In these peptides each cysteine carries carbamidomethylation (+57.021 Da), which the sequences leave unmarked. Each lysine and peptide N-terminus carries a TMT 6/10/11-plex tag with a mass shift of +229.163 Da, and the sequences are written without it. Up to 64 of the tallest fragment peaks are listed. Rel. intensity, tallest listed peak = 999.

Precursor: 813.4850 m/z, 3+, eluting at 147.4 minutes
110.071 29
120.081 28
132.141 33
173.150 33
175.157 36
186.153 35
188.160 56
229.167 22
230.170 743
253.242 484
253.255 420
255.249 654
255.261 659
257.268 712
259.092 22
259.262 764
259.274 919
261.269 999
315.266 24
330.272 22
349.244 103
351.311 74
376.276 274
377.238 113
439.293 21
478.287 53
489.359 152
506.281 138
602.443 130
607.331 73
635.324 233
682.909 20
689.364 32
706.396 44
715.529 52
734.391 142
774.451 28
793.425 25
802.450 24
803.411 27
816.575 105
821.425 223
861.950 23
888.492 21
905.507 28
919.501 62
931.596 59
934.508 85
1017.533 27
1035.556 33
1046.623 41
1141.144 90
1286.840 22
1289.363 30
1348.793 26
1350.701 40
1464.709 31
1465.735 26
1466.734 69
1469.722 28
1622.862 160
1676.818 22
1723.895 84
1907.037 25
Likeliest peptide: FEEVSITKDDTLLIK, probability 99%
Mods: only the fixed ones
Formula: C103[13C]12H191N20[15N]3O33
Theoretical neutral mass: 2437.4288 Da
Precursor error: +1.8 ppm
Protein's organism: Mytilus galloprovincialis
Peaks accounted for:
376.276 → y1 +K
489.359 → y2 +I
602.443 → y3 +L
715.529 → y4 +L
816.575 → y5 +T
931.596 → y6 +D
1046.623 → y7 +D
377.238 → b1 +F
506.281 → b2 +E
635.324 → b3 +E
734.391 → b4 +V
821.425 → b5 +S
934.508 → b6 +I
1035.556 → b7 +T
1622.862 → b10 +KDD
803.411 → b5-H2O
349.244 → a1
478.287 → a2
607.331 → a3
706.396 → a4
793.425 → a5
689.364 → internal TKDD
120.081 → imm F
230.170 → intact tag

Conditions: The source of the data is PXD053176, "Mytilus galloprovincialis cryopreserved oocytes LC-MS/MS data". Source species: Mytilus galloprovincialis. The proteins had been digested by trypsin. Instrument of acquisition: LTQ Orbitrap Elite.